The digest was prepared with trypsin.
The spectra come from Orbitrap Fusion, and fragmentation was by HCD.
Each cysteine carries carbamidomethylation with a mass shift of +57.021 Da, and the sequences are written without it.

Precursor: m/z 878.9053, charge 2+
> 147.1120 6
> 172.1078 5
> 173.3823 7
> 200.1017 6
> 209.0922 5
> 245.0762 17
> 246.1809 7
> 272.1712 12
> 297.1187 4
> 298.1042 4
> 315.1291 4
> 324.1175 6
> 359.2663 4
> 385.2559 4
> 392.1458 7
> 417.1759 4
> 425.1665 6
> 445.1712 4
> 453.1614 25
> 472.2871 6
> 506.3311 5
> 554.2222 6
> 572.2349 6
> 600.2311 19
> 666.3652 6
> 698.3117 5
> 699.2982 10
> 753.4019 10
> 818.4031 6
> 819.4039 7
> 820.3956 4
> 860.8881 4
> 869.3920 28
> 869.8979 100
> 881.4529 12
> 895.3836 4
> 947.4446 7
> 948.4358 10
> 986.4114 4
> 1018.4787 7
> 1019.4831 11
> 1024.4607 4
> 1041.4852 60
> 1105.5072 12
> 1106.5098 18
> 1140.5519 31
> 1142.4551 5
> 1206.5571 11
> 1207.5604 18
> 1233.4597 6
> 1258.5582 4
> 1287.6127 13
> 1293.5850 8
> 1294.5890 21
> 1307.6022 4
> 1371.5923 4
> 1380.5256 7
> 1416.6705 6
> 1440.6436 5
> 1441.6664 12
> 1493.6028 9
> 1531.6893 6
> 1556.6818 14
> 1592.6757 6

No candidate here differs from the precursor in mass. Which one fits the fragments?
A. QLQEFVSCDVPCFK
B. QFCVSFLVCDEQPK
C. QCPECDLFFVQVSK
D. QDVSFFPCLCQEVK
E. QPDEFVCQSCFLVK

Selected: E, QPDEFVCQSCFLVK. Matching the b and y ions to the spectrum gives 3 for A, 1 for B, 1 for C, 2 for D and 12 for E.

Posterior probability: 99%
Ion assignments: 147.1120 [y1+] | 209.0922 [b2-NH3+] | 245.0762 [int DE] | 246.1809 [y2+] | 324.1175 [b3-NH3+] | 359.2663 [y3+] | 392.1458 [int DEF] | 453.1614 [b4-NH3+] | 506.3311 [y4+] | 600.2311 [b5-NH3+] | 666.3652 [y5+] | 698.3117 [b6-H2O+] | 699.2982 [b6-NH3+] | 753.4019 [y6+] | 869.8979 [precursor-H2O++] | 881.4529 [y7+] | 986.4114 [b8-H2O+] | 1024.4607 [y8-NH3+] | 1041.4852 [y8+] | 1140.5519 [y9+] | 1233.4597 [b10-H2O+] | 1287.6127 [y10+] | 1380.5256 [b11-H2O+] | 1416.6705 [y11+] | 1493.6028 [b12-H2O+] | 1531.6893 [y12+] | 1592.6757 [b13-H2O+]
Probably mixed in: QADFSTSAECWSLPR, 2+, precursor 877.89. Ions: 200.1017 [b2+] | 272.1712 [y2+] | 315.1291 [b3+] | 385.2559 [y3+] | 472.2871 [y4+] | 947.4446 [y7+] | 1018.4787 [y8+] | 1105.5072 [y9+] | 1206.5571 [y10+] | 1293.5850 [y11+]